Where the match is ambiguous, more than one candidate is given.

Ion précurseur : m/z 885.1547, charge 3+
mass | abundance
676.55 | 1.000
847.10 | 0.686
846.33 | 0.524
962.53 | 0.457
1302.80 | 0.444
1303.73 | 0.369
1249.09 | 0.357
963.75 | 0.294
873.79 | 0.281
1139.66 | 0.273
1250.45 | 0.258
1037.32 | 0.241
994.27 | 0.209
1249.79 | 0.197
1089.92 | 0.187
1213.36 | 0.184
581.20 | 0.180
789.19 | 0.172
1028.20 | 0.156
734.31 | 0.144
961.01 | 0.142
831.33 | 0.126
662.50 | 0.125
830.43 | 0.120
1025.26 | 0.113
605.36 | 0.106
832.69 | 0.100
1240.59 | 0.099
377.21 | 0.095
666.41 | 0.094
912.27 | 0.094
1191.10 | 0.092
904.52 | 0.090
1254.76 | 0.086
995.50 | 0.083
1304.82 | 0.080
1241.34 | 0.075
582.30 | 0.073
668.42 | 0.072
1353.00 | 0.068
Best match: [+229.1629]-FVEELFK[+229.1629]PQDMYSPPLVR, confident, 99%
Theoretical neutral mass: 2652.4391 Da; Matched intensity: 61%; Bond coverage: 13 of 17; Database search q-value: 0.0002; From protein: Uncharacterized protein (PAPYR_1762, A0ABQ8UR88); Residues: 51-68; Species: Paratrimastix pyriformis; Measured neutral mass: 2652.442 Da; Residues whose order the peaks leave open: L5-F6, P8-Q9, P14-L16
Fragment ions: 377.21 [b1] | 581.20 [y5] | 582.30 [y5 isotope] | 605.36 [b3] | 668.42 [y6] | 676.55 [b7 2+] | 734.31 [b4] | 789.19 [b9 2+] | 830.43 [y12 2+] | 831.33 [y7] | 846.33 [b10 2+] | 912.27 [b11 2+] | 961.01 [y14 2+] | 962.53 [y8] | 994.27 [b6] | 1025.26 [y15 2+] | 1028.20 [b13-H2O 2+] | 1037.32 [b13 2+] | 1089.92 [y16 2+] | 1191.10 [b16 2+] | 1240.59 [b17 2+] | 1302.80 [y11] | 1303.73 [y11 isotope]

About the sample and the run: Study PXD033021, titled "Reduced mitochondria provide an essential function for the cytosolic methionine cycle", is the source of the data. Sample from Paratrimastix pyriformis. Proteins were digested with trypsin. Setup: Orbitrap Fusion, CID. The fragment scans are low resolution (about ±0.5 m/z).